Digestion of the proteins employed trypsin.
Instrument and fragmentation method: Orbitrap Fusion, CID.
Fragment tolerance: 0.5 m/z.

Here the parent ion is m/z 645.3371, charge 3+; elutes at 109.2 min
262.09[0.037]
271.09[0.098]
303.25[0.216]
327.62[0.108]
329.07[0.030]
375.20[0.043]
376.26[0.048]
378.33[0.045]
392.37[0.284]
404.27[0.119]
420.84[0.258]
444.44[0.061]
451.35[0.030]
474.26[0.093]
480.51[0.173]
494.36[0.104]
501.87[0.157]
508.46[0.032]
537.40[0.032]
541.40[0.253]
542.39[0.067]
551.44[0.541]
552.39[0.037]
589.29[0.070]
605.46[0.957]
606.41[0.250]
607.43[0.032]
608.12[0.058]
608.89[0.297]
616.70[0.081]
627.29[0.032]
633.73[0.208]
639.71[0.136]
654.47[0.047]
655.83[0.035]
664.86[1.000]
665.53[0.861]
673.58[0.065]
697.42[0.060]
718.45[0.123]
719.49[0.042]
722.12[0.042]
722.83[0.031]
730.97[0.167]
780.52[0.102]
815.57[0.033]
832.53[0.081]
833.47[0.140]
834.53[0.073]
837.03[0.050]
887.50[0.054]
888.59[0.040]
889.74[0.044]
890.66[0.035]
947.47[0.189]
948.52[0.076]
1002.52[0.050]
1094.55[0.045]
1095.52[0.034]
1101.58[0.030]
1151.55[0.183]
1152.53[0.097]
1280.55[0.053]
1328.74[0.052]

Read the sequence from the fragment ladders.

Precursor neutral mass is 1932.989 Da (m/z 645.3371, charge state 3+).

y ladder, read from the C-terminal end, beginning with water plus a proton (19.018):
y2 262.09: +243.07 = a gap consistent with D + Q, or E + N, or G + W, or R + S
y3 375.20: +113.11 = L/I
y5 589.29: +214.09 = a gap consistent with D + V, or L/I + T
y6 718.45: +129.16 = E
y7 833.47: +115.02 = D
y8 947.47: +114.00 = N
y9 1094.55: +147.08 = F
y10 1151.55: +57.00 = G
y11 1280.55: +129.00 = E
Step from the last y ion to MH+: 653.45 = a gap consistent with W + Y, after taking off the terminal +304.21

From the N-terminus, the b series, with one proton (1.007) as its origin:
b1 404.27: +403.26 = V with the terminal +304.21
b2 541.40: +137.13 = H
b3 654.47: +113.07 = L/I
b? 1101.58: +447.11 = an unread stretch

Together the steps give (+304.21)-VHLEGFNDE<gap 214.09>L<gap 243.07>, with each open stretch written as its mass. Leu and Ile weigh the same, so both are written L.

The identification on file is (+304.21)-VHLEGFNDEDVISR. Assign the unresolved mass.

DV weighs 214.095, for the gap of 214.09.
SR weighs 243.133, for the gap of 243.07.
Total: 1932.987 Da calculated, 1932.989 Da from the precursor.

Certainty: 0.99
Fragment matches: 262.09 [y2 +SR], 375.20 [y3 +I], 589.29 [y5 +DV], 718.45 [y6 +E], 833.47 [y7 +D], 947.47 [y8 +N], 1094.55 [y9 +F], 1151.55 [y10 +G], 1280.55 [y11 +E], 697.42 [y12(2+) +L], 404.27 [b1 +(+304.21)-V], 541.40 [b2 +H], 271.09 [b2(2+)], 654.47 [b3 +L], 327.62 [b3(2+)], 392.37 [b4(2+) +E], 420.84 [b5(2+) +G], 494.36 [b6(2+) +F], 1101.58 [b7 +N], 551.44 [b7(2+)], 608.89 [b8(2+) +D], 673.58 [b9(2+) +E], 730.97 [b10(2+) +D], 780.52 [b11(2+) +V], 837.03 [b12(2+) +I], 376.26 [a1], 474.26 [y4 or y8(2+)], 639.71 [precursor-H2O(3+)], 719.49 [y6 iso1], 834.53 [y7 iso1], 948.52 [y8 iso1], 1095.52 [y9 iso1], 1152.53 [y10 iso1]